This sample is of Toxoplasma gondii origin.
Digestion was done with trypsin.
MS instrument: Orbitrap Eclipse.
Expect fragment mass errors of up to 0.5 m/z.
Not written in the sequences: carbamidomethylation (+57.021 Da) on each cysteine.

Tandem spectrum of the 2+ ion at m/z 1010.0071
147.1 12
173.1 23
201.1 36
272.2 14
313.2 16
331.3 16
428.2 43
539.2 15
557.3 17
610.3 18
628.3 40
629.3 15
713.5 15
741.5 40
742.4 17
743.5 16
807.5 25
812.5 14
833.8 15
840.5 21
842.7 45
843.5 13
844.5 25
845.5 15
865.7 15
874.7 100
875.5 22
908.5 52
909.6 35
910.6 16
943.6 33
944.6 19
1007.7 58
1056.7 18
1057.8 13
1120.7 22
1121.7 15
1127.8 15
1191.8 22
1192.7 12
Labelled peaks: 147.1 -> y1 +K, 331.3 -> y3 +AL, 807.5 -> y7, 908.5 -> y8 +T, 1007.7 -> y9 +V, 1120.7 -> y10 +I, 1191.8 -> y11 +A, 874.7 -> y17²⁺, 201.1 -> b2 +SL, 272.2 -> b3 +A, 865.7 -> y17-H2O²⁺, 173.1 -> a2, 909.6 -> y8 M+1, 1121.7 -> y10 M+1, 1192.7 -> y11 M+1
Candidate: SLAPGGTDEAIVTSM(+15.99)NQALK, probability 90%
PTMs: oxidation on M15
Monoisotopic mass: 2017.9990 Da
Share of listed intensity explained: 46%
Bond coverage: 9 of 19
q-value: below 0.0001